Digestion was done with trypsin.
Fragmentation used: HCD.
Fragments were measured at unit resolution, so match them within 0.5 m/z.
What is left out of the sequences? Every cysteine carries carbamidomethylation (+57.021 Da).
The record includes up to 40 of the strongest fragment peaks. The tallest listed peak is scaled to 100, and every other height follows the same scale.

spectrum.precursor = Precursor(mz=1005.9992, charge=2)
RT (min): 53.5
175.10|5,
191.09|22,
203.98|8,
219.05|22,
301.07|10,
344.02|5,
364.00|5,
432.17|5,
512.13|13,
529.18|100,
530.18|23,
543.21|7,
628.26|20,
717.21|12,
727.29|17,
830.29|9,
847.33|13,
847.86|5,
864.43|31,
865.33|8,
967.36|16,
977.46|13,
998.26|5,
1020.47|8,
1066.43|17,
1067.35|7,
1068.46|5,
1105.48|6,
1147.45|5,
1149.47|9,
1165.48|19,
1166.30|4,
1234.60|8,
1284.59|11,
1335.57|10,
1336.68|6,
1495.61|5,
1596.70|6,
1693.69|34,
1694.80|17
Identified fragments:
- 175.10: y1+
- 191.09: a2+
- 219.05: b2+
- 301.07: b3-NH3+
- 432.17: y3+
- 512.13: y4-NH3+
- 529.18: y4+
- 530.18: y4+ iso1
- 628.26: y5+
- 727.29: y6+
- 847.86: y14++
- 864.43: y7+
- 865.33: y7+ iso1
- 977.46: y8+
- 1105.48: y9+
- 1147.45: b10+
- 1234.60: y10+
- 1284.59: b11+
- 1335.57: y11+
- 1336.68: y11+ iso1
- 1495.61: y12+
- 1596.70: y13+
- 1693.69: y14+
- 1694.80: y14+ iso1
Top candidate: AFVPTCTEQIHVVPPCR
Probability: 0.99
Formula: C88H139N25O25S2 | Precursor mass error: +1.1 ppm | Backbone bonds with an ion: 14 of 16 | Measured neutral mass: 2009.984 Da | Stretches of unproven order: A1-F2, P15-C16